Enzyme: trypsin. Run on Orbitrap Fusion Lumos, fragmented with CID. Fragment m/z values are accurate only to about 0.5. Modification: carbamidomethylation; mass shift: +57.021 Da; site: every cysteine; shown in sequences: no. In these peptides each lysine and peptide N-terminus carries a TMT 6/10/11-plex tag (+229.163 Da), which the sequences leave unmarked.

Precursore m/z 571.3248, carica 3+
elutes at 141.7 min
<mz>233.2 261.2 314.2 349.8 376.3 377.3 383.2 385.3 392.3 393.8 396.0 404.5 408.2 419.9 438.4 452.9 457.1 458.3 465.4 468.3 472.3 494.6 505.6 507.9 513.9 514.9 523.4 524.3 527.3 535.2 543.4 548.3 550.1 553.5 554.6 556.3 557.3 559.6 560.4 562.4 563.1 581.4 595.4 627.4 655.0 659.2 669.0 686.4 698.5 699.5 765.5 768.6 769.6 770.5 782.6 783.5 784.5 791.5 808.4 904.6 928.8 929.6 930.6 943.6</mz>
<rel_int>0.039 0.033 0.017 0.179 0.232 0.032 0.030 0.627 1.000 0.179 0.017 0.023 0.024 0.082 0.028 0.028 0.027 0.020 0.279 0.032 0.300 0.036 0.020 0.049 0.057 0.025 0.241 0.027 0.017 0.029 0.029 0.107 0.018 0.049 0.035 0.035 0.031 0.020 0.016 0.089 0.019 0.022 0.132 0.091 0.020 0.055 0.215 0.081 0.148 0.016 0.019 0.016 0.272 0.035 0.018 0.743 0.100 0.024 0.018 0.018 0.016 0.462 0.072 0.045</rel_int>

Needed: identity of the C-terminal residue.
Lysine (K)

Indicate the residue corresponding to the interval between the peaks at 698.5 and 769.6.
Gap of 71.1 observed, consistent with residue mass 71.0 for alanine (A).

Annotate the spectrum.
376.3	y1
523.4	y2
686.4	y3
783.5	y4
392.3	y4 2+
943.6	y5
472.3	y5 2+
507.9	y6 2+
543.4	y7 2+
556.3	b3
627.4	b4
698.5	b5
349.8	b5 2+
769.6	b6
385.3	b6 2+
929.6	b7
465.4	b7 2+
513.9	b8 2+
595.4	b9 2+
669.0	b10 2+
377.3	y1 13C
524.3	y2 13C
699.5	b5 13C
770.5	b6 13C
784.5	y4 13C
930.6	b7 13C

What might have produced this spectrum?
NVLAAACPYFK
Certainty: 99%
Competing matches: nothing close